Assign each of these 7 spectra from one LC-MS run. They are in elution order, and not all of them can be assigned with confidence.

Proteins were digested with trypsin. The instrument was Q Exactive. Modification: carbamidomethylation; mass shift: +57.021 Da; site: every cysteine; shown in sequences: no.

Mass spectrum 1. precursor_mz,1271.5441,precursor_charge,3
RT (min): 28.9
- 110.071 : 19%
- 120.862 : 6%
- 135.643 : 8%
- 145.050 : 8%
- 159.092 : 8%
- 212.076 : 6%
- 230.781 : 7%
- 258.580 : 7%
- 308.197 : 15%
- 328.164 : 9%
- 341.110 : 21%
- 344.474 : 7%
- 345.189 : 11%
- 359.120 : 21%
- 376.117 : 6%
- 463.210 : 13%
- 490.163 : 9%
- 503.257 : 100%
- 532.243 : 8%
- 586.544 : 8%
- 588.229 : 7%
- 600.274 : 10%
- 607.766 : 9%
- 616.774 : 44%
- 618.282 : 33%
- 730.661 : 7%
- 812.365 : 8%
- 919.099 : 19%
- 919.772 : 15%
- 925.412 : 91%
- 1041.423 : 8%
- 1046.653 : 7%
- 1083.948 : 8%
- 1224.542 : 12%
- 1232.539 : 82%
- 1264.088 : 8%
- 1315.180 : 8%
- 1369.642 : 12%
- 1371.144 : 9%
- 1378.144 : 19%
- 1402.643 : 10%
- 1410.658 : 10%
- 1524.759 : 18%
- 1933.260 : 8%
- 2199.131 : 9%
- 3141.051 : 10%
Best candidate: unidentified

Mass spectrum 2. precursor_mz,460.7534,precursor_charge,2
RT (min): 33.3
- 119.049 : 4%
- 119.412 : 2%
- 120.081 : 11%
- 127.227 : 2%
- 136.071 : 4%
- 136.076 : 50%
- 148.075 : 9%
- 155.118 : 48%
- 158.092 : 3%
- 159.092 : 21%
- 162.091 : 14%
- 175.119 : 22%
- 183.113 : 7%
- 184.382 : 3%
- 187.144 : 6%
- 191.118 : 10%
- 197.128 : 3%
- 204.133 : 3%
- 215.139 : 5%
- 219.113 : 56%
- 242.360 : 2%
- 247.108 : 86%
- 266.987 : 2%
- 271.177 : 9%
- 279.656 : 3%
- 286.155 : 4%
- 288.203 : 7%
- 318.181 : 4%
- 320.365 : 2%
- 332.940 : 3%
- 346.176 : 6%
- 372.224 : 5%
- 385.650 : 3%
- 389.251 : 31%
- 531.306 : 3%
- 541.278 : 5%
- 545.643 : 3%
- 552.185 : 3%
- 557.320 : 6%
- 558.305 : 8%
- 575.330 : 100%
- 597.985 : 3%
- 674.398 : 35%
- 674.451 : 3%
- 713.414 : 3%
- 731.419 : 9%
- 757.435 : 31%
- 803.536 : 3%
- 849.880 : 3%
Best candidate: unidentified

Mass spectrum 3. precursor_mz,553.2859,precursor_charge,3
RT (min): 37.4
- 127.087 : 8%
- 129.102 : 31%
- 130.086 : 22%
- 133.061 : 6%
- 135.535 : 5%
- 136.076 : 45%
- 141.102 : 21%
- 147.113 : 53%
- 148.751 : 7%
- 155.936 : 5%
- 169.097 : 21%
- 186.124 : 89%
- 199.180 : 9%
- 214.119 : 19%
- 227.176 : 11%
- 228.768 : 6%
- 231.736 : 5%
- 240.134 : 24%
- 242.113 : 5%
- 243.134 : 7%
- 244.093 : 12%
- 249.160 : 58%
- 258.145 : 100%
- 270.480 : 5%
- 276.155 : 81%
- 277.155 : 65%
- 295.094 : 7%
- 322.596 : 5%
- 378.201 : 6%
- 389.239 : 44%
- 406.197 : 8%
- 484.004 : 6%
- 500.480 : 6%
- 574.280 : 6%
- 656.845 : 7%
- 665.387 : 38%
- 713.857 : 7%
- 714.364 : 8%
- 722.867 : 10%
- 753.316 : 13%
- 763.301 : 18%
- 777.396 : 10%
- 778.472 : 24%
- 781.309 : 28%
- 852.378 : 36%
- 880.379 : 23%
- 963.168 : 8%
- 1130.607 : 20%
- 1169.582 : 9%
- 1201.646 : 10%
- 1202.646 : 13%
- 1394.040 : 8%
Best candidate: no confident match

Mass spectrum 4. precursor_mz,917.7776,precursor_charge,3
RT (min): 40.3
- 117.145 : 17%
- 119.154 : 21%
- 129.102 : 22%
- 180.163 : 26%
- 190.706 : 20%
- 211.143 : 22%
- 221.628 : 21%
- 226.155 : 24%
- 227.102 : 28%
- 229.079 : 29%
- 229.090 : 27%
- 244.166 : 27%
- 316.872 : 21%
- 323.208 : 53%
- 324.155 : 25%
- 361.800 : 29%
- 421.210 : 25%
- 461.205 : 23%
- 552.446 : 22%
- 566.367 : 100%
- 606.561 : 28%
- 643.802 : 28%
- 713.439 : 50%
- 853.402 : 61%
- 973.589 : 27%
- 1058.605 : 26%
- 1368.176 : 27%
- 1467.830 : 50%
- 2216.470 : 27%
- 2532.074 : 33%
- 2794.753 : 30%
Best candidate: none found

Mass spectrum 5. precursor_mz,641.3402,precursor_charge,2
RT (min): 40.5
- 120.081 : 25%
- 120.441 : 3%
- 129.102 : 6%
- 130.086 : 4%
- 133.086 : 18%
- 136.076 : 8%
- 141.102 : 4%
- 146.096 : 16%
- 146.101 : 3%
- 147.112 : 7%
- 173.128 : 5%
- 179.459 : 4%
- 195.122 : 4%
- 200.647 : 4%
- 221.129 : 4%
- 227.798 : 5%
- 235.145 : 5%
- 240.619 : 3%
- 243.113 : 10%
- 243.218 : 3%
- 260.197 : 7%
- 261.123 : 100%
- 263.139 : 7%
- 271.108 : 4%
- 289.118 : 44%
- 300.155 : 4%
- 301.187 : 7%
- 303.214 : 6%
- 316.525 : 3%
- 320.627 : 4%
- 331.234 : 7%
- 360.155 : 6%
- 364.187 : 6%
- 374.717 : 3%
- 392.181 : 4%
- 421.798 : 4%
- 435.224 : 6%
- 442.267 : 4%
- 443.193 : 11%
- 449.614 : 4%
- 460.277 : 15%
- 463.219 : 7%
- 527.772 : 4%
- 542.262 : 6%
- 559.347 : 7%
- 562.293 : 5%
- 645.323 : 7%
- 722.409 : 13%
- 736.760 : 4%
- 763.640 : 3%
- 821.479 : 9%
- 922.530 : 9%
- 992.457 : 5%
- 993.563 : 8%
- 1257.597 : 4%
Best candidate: no reliable match

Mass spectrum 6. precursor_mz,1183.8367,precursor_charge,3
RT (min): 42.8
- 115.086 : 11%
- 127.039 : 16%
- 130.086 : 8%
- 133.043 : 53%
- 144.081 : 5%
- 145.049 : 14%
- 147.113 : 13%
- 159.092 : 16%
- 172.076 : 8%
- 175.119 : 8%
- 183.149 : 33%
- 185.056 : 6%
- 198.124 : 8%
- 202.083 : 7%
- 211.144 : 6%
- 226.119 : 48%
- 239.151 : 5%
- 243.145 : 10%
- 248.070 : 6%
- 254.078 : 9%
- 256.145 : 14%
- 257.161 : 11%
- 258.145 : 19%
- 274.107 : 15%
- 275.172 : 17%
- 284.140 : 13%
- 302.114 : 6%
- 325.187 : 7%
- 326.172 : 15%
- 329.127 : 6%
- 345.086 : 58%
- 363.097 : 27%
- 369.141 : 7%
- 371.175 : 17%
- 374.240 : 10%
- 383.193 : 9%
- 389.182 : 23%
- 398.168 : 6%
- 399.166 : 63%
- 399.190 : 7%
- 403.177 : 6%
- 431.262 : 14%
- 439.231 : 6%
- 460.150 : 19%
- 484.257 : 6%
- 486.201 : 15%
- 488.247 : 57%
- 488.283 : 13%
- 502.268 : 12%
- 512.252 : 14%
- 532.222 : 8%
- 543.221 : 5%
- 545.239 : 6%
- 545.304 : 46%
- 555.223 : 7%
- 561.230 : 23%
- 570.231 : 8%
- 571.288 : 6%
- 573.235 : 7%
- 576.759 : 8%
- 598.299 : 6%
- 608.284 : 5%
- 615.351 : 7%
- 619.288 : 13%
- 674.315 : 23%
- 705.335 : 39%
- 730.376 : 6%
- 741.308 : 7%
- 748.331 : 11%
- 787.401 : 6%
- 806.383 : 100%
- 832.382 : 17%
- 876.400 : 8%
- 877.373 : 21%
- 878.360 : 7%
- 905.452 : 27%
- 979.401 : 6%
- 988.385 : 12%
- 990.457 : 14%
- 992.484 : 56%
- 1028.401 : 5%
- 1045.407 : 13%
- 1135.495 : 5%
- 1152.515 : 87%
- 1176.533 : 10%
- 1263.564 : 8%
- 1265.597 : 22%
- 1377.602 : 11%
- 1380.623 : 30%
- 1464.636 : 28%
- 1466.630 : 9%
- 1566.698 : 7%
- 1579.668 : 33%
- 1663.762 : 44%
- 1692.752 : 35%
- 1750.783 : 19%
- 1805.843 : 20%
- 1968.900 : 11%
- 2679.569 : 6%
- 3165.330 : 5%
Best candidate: unidentified
A peptide near this m/z would explain some peaks: GDPQYLLDSNSWIEEMPSER [z=2] - 175.12 -> y1, 398.17 -> b4, 488.25 -> y4, 561.23 -> b5, 619.29 -> y5, 674.32 -> b6, 748.33 -> y6, 787.40 -> b7, 877.37 -> y7, 990.46 -> y8, 1176.53 -> y9, 1263.56 -> y10, 1377.60 -> y11, 1464.64 -> y12, 1579.67 -> y13, 1692.75 -> y14, 1805.84 -> y15, 1968.90 -> y16

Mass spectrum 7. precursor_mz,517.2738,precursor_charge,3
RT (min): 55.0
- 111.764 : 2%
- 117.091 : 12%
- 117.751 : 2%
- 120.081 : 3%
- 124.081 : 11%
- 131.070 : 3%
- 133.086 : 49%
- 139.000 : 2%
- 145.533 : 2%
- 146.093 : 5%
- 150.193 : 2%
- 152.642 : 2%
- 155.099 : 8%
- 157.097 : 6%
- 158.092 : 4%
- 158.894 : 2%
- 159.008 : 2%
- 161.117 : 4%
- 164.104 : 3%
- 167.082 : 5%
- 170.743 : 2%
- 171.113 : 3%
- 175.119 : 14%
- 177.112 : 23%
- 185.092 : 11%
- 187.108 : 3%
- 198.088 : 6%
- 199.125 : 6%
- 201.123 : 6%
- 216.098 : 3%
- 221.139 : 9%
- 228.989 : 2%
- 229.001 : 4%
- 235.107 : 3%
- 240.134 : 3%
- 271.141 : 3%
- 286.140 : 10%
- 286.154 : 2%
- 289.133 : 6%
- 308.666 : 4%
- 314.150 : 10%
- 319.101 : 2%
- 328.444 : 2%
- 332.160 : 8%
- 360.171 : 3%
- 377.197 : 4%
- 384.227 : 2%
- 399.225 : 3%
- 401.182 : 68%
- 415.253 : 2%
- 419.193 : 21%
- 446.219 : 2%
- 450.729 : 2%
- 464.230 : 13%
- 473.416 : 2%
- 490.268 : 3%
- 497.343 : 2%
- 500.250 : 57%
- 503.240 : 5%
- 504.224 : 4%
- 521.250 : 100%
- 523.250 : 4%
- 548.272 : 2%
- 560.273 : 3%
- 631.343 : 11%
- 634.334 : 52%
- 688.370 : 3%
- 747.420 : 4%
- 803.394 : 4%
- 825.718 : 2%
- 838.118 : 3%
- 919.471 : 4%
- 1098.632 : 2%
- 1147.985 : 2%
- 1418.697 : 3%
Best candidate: none found